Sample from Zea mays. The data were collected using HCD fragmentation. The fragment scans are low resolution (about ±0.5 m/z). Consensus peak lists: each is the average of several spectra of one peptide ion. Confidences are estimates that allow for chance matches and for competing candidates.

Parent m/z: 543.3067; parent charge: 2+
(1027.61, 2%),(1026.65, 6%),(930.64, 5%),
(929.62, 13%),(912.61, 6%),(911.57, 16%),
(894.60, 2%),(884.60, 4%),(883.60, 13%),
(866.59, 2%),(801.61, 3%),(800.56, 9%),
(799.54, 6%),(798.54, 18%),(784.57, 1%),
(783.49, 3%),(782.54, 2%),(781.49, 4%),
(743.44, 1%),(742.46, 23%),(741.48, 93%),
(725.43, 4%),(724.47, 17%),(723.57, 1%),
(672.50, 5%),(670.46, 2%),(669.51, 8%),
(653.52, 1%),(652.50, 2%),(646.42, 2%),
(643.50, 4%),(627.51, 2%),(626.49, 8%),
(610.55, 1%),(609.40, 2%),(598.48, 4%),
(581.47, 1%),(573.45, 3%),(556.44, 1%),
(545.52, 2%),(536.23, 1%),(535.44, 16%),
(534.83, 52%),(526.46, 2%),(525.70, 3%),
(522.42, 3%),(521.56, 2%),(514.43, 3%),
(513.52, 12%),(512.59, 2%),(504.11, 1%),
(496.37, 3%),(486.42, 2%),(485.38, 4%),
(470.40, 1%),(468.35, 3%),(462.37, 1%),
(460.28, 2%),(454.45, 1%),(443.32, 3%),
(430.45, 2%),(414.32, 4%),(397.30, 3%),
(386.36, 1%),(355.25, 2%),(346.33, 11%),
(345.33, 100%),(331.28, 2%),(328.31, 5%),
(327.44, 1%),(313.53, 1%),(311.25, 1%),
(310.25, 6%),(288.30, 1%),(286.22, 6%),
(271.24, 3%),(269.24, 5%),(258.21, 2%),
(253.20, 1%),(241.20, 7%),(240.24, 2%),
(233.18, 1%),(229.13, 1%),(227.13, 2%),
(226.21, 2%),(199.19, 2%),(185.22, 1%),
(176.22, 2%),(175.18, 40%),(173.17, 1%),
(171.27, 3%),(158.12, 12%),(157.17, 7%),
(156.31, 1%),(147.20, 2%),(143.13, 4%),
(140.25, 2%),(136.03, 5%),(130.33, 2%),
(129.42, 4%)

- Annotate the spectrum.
  - y1, 175.18
- y3, 345.33
- y4, 460.28
- y5, 573.45
- y6, 672.50
- y7, 800.56
- y8, 929.62
- b2, 286.22
- b3, 414.32
- b4, 513.52
- b5, 626.49
- b6, 741.48
- b7, 798.54
- b8, 911.57
- y1-H2O, 157.17
- y1-NH3, 158.12
- y2-NH3, 271.24
- y4-NH3, 443.32
- y7-NH3, 783.49
- b2-NH3, 269.24
- b3-NH3, 397.30
- b4-NH3, 496.37
- b5-NH3, 609.40
- b6-NH3, 724.47
- b7-NH3, 781.49
- b8-NH3, 894.60
- a4, 485.38
- a5, 598.48
- a8, 883.60
- b4 M+1, 514.43
- b5 M+1, 627.51
- b6-NH3 M+1, 725.43
- b6 M+1, 742.46
- y7-NH3 M+1, 784.57
- b7 M+1, 799.54
- y7 M+1, 801.61
- y8 M+1, 930.64

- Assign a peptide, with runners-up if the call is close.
  * REQVIDGLR - 99%

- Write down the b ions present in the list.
  b2, b3, b4, b5, b6, b7 and b8.

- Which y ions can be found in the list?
  y1, y3, y4, y5, y6, y7 and y8.